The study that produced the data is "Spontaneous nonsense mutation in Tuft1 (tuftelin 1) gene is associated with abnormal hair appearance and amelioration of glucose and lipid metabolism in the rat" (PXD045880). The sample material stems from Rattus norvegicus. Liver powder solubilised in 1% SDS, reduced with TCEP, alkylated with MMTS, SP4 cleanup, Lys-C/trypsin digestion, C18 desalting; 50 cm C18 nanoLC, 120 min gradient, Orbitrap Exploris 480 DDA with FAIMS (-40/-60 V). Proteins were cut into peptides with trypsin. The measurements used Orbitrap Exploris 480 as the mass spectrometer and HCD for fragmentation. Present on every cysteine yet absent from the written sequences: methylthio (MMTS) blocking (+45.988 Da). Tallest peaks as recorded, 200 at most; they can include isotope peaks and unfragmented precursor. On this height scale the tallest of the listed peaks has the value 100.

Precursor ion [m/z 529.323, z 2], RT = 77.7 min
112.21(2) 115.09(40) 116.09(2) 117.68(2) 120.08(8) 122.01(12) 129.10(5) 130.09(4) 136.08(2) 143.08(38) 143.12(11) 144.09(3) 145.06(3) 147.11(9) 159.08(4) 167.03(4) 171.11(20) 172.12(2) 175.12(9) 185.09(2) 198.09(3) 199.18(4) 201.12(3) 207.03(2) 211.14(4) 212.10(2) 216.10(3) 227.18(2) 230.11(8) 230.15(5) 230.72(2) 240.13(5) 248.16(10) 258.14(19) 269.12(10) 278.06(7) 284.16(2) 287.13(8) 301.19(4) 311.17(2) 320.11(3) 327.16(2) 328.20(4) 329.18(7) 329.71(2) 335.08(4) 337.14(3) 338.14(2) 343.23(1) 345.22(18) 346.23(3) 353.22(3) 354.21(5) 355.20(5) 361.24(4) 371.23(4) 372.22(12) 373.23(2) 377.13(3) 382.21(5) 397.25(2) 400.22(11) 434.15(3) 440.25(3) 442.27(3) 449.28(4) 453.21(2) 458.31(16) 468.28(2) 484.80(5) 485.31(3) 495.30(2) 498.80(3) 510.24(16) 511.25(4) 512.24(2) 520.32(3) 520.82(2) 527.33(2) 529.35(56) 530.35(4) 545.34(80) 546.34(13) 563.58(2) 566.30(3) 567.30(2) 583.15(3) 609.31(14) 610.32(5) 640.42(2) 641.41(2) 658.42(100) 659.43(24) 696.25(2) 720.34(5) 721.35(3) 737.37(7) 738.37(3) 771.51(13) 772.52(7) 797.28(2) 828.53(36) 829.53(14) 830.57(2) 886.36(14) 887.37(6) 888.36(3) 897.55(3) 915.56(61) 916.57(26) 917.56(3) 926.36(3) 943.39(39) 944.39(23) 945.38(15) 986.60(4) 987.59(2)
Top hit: AASGLLSIGLR, probability 99%
Modified residues: none; Elemental formula: C46H84N14O14; Bond coverage: 9 of 10; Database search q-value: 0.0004; Precursor neutral mass: 1056.631 Da
Peak assignments:
115.09,a2
116.09,a2 isotope
143.08,b2
143.12,internal GL-CO
144.09,b2 isotope
145.06,internal SG
159.08,internal AS
171.11,internal GL
172.12,internal GL isotope
175.12,y1
198.09,internal ASG-H2O
199.18,internal LL-CO
201.12,internal LS
212.10,b3-H2O
216.10,internal ASG
227.18,internal LL
230.11,b3
240.13,internal SGL-H2O
258.14,internal SGL
269.12,b4-H2O
287.13,b4
328.20,y3-NH3
329.18,internal ASGL
329.71,y6 2+
345.22,y3
346.23,y3 isotope
371.23,internal SGLL
372.22,a5
373.23,a5 isotope
382.21,b5-H2O
400.22,b5
449.28,y9-H2O 2+
458.31,y4
484.80,y10-H2O 2+
520.32,precursor-H2O 2+
520.82,precursor-H2O 2+ isotope
527.33,y5-H2O
545.34,y5
546.34,y5 isotope
640.42,y6-H2O
658.42,y6
659.43,y6 isotope
771.51,y7
772.52,y7 isotope
828.53,y8
829.53,y8 isotope
897.55,y9-H2O
915.56,y9
916.57,y9 isotope
917.56,y9 2nd isotope
986.60,y10